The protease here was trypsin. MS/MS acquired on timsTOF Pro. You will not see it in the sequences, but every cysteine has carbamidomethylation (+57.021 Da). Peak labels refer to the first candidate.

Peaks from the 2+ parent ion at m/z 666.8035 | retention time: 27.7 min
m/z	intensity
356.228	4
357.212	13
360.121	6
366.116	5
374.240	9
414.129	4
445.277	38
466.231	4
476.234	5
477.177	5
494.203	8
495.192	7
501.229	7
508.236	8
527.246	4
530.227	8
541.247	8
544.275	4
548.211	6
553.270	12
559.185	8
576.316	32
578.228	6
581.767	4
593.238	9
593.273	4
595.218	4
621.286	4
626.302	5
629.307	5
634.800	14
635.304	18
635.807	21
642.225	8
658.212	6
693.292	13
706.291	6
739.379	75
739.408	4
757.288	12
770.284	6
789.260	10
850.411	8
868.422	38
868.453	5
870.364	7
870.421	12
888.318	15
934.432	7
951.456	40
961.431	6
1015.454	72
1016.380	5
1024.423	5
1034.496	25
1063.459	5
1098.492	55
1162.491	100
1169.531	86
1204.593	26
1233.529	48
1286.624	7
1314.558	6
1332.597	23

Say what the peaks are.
{"y3": 374.240, "y4": 445.277, "y5": 576.316, "y6": 739.379, "y7": 868.422, "y8": 1015.454, "y8 2+": 508.236, "y9": 1162.491, "y10": 1233.529, "b6": 757.288, "y3-H2O": 356.228, "y3-NH3": 357.212, "y7-H2O": 850.411, "y8-CH4SO": 951.456, "y8-CH4SO 2+": 476.234, "y9-CH4SO": 1098.492, "y10-CH4SO": 1169.531, "b5-CH4SO": 530.227, "b6-CH4SO": 693.292, "p-CH4SO 2+": 634.800, "p": 1332.597, "AM(ox)M(ox) internal": 366.116, "YMAQ internal": 494.203, "EYMA internal": 495.192, "p-CH4SO 2+ 13C": 635.304, "p-CH4SO 2+ 13C2": 635.807}

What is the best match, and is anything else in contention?
#1 VAM(ox)M(ox)EYMAQVK 99%

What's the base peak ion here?
m/z 1162.491 is due to y9, that is, the last 9 residues (MMEYMAQVK), charge 1+.

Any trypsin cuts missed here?
No missed sites.

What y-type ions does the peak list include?
y3, y4, y5, y6, y7, y8, y9 and y10.

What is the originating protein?
Apolipoprotein A-I-2 (O57524, Oncorhynchus mykiss), residues 34 to 44 (shared; other genes: 3).